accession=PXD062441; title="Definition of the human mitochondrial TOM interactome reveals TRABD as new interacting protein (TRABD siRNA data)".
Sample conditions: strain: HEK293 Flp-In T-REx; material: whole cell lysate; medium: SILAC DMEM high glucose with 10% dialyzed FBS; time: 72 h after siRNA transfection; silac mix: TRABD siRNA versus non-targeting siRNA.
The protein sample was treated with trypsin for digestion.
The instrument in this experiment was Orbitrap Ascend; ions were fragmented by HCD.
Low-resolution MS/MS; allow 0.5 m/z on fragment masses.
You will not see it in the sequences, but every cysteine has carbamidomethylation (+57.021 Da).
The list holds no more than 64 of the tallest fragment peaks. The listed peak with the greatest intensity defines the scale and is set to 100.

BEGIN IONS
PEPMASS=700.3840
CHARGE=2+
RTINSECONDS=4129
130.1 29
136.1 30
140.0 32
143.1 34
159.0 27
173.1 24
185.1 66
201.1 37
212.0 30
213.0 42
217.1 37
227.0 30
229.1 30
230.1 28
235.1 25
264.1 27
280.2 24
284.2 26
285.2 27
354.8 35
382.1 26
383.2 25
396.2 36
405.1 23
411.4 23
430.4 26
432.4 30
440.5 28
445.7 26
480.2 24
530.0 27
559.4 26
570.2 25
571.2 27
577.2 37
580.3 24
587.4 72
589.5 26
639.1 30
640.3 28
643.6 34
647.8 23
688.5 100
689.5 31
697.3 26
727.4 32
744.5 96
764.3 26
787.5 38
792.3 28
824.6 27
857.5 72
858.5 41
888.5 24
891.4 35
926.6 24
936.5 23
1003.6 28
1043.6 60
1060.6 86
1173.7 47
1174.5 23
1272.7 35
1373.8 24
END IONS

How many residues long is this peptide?
Peptide length = 11 residues.

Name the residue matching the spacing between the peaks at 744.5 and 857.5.
With a residue mass of 113.1, leucine or isoleucine (L/I) matches the gap of 113.0.

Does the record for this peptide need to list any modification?
Yes. The peptide carries the following: a heavy SILAC label on R11.

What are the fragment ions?
159.0 imm(W)
185.1 y1
201.1 a2
229.1 b2
280.2 y2-H2O
411.4 y3
643.6 y5
744.5 y6
857.5 y7
1043.6 y8

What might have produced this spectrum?
LDQWLTTMLLR[Label:13C(6)15N(4)]
Est. probability: 99%
Not ruled out: -

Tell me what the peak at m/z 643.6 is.
m/z 643.6 corresponds to y5, i.e. the last 5 residues (TMLLR), charge 1+.

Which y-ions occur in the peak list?
y1, y3, y5, y6, y7 and y8.

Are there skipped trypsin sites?
Missed sites: 0.

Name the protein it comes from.
Alpha-soluble NSF attachment protein (NAPA, P54920), residues 272 to 282; number of other genes with the same peptide: 1.